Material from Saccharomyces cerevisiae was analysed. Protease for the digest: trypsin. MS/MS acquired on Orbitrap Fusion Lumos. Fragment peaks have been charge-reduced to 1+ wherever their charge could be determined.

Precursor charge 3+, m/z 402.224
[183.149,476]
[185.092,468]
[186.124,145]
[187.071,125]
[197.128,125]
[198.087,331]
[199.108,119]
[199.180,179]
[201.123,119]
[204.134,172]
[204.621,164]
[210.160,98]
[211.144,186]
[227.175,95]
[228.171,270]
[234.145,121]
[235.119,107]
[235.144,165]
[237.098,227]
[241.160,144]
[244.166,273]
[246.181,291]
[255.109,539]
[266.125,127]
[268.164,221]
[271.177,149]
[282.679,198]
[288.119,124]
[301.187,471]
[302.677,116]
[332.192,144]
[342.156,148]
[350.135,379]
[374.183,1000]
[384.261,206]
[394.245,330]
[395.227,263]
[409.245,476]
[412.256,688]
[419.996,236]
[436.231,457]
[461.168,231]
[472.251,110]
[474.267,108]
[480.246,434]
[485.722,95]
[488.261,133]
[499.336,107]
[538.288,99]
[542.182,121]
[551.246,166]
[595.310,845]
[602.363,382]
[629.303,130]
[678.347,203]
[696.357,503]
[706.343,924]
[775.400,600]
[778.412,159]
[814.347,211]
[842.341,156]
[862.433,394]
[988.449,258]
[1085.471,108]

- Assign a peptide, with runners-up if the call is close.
  1. KVPSPTGEYVK	99%

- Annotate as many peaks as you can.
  {"210.160": "b2-H2O", "211.144": "b2-NH3", "228.171": "b2", "246.181": "y2", "288.119": "int TGE", "350.135": "int GEY", "384.261": "a4", "394.245": "b4-H2O", "395.227": "b4-NH3", "409.245": "y3", "412.256": "b4", "480.246": "b9 2+", "538.288": "y4", "595.310": "y5", "678.347": "y6-H2O", "696.357": "y6", "775.400": "y7-H2O", "778.412": "b8-H2O", "862.433": "y8-H2O"}

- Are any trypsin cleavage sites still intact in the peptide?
  Missed cleavages: 1; C-terminal to K1.

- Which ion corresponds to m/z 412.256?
  m/z: 412.256 | Ion: b4 | Description: the first 4 residues (KVPS), charge 1+

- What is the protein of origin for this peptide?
  DNA-directed RNA polymerase II subunit RPB1 (RPO21, P04050), residues 1290 to 1300.